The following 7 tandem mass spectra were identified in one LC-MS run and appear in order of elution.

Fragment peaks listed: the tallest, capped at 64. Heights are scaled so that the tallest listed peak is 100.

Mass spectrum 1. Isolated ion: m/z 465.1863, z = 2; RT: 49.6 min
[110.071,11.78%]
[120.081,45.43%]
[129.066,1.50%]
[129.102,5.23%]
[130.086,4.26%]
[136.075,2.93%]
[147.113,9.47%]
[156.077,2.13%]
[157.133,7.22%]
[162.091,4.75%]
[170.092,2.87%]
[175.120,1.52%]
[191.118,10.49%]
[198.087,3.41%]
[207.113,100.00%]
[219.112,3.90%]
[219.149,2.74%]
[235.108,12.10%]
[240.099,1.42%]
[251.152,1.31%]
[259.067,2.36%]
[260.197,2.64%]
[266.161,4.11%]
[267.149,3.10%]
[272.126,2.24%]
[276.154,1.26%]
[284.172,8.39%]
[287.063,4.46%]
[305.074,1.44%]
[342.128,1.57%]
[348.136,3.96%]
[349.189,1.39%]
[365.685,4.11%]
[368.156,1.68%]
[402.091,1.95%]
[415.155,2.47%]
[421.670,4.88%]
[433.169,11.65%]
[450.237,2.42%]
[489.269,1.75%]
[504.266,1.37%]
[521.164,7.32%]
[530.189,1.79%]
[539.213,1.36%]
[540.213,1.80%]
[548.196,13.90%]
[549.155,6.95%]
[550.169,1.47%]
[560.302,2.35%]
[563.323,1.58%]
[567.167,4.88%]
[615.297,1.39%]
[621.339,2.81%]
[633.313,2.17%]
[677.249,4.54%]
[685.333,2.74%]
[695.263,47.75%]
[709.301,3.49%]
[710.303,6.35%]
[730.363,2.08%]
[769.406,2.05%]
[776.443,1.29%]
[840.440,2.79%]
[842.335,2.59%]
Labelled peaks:
mz,ion
147.113,y1
284.172,y2
433.169,y3
548.196,y4
695.263,y5
348.136,y5 2+
842.335,y6
421.670,y6 2+
235.108,b2
129.102,y1-H2O
130.086,y1-NH3
266.161,y2-H2O
415.155,y3-H2O
530.189,y4-H2O
677.249,y5-H2O
207.113,a2
259.067,internal C(+45.99)H-CO
287.063,internal C(+45.99)H
402.091,internal DC(+45.99)H
549.155,internal FDC(+45.99)H
110.071,imm(H)
120.081,imm(F)
ID: SFFDC(+45.99)HK (0.99)

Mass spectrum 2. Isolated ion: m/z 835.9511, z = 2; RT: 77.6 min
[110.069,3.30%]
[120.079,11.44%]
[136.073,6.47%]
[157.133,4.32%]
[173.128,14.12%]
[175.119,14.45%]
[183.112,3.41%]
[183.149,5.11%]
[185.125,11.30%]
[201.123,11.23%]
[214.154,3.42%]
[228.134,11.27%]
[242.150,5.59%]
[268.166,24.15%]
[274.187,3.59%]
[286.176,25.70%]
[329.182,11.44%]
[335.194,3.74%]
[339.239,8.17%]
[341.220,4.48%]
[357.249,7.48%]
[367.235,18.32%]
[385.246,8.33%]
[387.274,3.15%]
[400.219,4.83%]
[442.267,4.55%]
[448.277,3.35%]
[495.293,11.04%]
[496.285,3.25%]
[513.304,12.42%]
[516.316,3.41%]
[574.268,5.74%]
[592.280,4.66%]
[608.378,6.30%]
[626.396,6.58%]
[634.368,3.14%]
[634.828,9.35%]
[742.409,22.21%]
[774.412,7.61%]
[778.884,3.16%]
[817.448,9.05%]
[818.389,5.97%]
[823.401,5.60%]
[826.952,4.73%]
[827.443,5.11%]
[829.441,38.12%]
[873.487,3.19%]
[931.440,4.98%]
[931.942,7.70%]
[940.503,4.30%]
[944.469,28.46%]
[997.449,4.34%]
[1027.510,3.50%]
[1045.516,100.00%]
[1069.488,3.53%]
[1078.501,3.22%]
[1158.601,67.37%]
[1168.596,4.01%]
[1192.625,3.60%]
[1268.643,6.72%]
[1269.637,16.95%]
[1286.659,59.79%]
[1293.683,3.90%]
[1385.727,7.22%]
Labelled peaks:
mz,ion
175.119,y1
274.187,y2
387.274,y3
516.316,y4
742.409,y6
829.441,y7
944.469,y8
1045.516,y9
1158.601,y10
1286.659,y11
1385.727,y12
286.176,b3
385.246,b4
513.304,b5
1027.510,y9-H2O
1268.643,y11-H2O
1269.637,y11-NH3
634.828,y11-H2O 2+
268.166,b3-H2O
367.235,b4-H2O
495.293,b5-H2O
608.378,b6-H2O
157.133,a2
357.249,a4
826.952,prec-H2O 2+
827.443,prec-NH3 2+
173.128,internal TV-CO
183.112,internal TV-H2O
201.123,internal TV
214.154,internal QI-CO
228.134,internal VQ
242.150,internal QI
329.182,internal TVQ
341.220,internal VQI
400.219,internal ATVQ
442.267,internal TVQI
ID: LATVQITDSPEEIVR (0.99)

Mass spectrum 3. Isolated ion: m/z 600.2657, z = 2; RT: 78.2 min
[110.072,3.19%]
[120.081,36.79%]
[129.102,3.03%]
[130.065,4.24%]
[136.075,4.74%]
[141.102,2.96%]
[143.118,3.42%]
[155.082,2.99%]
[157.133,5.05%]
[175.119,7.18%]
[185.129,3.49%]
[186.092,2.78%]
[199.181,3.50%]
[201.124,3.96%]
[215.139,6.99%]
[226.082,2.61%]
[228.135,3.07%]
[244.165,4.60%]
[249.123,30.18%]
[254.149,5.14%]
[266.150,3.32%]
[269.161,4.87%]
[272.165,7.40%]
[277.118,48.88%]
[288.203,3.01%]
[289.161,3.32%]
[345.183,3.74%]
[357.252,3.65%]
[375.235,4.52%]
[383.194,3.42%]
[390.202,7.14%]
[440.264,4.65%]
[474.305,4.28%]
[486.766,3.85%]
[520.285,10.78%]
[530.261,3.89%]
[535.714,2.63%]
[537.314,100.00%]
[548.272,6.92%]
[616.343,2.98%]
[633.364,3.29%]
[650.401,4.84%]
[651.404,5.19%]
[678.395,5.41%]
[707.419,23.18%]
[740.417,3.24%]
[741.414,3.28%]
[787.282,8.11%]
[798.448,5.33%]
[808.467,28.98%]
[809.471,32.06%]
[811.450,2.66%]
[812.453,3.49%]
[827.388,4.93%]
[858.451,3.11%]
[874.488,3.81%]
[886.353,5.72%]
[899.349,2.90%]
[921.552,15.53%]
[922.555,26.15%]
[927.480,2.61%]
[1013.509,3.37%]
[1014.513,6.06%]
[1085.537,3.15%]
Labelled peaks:
mz,ion
175.119,y1
288.203,y2
375.235,y3
474.305,y4
678.395,y6
827.388,y7
226.082,b2-H2O
120.081,imm(F)
ID: ENEC(+45.99)GFVSLR (0.90)

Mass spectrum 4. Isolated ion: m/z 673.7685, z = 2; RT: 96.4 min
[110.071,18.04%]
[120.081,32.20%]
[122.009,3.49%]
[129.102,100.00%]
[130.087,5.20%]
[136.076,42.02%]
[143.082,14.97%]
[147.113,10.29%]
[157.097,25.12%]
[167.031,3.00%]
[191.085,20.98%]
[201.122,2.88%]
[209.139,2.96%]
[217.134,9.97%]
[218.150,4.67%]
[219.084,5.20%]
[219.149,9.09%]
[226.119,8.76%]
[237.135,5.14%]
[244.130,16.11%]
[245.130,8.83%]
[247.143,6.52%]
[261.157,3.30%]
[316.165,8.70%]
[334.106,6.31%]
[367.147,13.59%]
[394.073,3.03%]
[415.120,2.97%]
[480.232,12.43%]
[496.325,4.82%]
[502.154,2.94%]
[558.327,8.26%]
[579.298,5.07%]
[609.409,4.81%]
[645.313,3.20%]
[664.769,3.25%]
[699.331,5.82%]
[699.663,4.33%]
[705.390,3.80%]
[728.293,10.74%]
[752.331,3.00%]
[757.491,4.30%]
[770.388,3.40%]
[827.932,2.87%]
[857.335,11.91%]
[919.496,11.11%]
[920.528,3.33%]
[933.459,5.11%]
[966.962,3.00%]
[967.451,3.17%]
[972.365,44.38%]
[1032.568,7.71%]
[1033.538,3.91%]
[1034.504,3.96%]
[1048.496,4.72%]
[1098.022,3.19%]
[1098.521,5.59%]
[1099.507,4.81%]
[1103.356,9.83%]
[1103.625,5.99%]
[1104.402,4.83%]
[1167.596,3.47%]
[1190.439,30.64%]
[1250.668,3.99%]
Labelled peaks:
mz,ion
147.113,y1
218.150,y2
367.147,y3
480.232,y4
579.298,y5
728.293,y6
857.335,y7
972.365,y8
1190.439,y10
157.097,b2
244.130,b3
130.087,y1-NH3
201.122,y2-NH3
226.119,b3-H2O
129.102,a2
664.769,prec-H2O 2+
334.106,internal SMD
394.073,internal DEC(+45.99)
ID: GVSMDEC(+45.99)VLC(+45.99)AK (0.99)

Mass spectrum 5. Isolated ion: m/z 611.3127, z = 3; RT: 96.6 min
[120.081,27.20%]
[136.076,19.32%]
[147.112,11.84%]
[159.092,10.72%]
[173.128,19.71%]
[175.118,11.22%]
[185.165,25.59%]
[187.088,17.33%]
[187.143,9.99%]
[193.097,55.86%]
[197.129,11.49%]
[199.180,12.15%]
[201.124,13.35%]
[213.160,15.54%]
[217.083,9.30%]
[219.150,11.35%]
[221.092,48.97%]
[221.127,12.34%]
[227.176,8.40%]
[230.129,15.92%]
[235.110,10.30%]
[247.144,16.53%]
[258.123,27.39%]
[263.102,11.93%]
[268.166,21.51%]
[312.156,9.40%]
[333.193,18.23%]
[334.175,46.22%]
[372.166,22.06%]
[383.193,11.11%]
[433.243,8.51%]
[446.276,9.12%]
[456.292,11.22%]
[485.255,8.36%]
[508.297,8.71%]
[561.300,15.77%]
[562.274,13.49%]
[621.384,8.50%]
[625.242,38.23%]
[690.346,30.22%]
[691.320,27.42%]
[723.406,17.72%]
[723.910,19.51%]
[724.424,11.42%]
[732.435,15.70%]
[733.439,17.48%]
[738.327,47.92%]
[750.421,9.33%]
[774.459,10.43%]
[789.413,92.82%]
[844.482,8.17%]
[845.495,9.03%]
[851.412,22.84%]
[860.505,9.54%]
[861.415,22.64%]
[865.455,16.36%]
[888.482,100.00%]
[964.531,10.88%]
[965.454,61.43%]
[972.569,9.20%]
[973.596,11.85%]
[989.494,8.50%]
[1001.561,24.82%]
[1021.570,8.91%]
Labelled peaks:
mz,ion
175.118,y1
562.274,y4
691.320,y5
861.415,y7
989.494,y8
217.083,b2
312.156,b3-H2O
383.193,b4-H2O
159.092,imm(W)
ID: ESLALISEQGLENSWR (0.90)
Likely interfering peptide: GYIVVEDLWK, 2+, precursor 611.33. Ions: y1 147.112, b2 221.092, y2 333.193, b3 334.175, b4 433.243, y3 446.276, y5 690.346, y6 789.413, y7 888.482

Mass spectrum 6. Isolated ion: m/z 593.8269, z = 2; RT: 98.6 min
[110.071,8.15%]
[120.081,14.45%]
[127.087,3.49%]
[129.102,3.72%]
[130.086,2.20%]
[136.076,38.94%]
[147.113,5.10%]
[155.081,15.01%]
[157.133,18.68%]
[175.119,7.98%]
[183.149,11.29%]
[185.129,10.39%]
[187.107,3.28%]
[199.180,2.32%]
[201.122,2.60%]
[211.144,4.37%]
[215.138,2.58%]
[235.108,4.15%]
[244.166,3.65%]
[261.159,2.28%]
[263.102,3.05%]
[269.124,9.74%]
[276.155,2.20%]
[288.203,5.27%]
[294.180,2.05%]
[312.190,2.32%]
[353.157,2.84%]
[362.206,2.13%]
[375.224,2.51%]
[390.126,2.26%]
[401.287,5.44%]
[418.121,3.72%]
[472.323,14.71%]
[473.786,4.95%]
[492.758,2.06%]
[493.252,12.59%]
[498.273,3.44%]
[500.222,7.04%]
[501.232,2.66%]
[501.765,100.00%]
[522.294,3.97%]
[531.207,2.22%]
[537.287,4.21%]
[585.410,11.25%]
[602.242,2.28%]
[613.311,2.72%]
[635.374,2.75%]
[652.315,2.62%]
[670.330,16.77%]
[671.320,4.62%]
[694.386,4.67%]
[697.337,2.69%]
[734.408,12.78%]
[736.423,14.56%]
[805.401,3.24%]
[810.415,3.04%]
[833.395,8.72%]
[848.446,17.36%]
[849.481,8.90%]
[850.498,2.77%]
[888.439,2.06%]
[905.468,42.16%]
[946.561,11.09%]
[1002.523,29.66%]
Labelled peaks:
mz,ion
175.119,y1
288.203,y2
401.287,y3
472.323,y4
585.410,y5
734.408,y6
848.446,y7
905.468,y8
1002.523,y9
501.765,y9 2+
537.287,y10 2+
185.129,b2
602.242,b6
888.439,y8-NH3
493.252,y9-NH3 2+
157.133,a2
127.087,internal PG-CO
155.081,internal PG
269.124,internal PGN
418.121,internal PGNC(+45.99)
531.207,internal PGNC(+45.99)L
ID: LAPGNC(+45.99)LAILR (0.99)

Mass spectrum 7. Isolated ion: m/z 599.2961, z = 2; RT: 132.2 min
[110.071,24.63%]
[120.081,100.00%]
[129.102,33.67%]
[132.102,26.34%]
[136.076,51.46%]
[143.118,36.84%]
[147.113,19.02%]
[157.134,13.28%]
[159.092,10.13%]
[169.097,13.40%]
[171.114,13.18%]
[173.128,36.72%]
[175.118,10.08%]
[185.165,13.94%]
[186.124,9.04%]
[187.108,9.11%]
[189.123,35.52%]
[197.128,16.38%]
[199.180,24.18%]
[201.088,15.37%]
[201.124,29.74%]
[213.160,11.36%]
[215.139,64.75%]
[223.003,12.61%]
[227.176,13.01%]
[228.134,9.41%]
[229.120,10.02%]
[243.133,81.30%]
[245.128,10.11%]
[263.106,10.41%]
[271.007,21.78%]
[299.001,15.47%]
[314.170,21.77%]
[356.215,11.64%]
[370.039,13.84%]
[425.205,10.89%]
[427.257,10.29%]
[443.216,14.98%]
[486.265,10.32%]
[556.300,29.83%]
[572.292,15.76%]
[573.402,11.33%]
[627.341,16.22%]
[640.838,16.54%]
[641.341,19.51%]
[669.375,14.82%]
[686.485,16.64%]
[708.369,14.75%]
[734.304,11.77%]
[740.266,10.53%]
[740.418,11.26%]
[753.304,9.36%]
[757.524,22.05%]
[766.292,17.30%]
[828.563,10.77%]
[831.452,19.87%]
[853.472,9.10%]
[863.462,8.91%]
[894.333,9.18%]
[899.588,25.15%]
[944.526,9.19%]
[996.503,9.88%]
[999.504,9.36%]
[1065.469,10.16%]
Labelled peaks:
mz,ion
147.113,y1
573.402,y5
686.485,y6
757.524,y7
828.563,y8
899.588,y9
299.001,b2
370.039,b3
129.102,y1-H2O
271.007,a2
ID: C(+45.99)C(+45.99)AAAIIVLTK (0.90)

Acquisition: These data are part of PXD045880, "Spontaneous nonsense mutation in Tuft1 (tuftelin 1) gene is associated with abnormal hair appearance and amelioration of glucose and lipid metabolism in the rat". This sample is of Rattus norvegicus origin. Recorded for this sample: strain: BXH6 recombinant inbred; material: liver; genotype: Tuft1 nonsense mutant. The protease here was trypsin. Fragmentation by HCD; spectra measured on Orbitrap Exploris 480.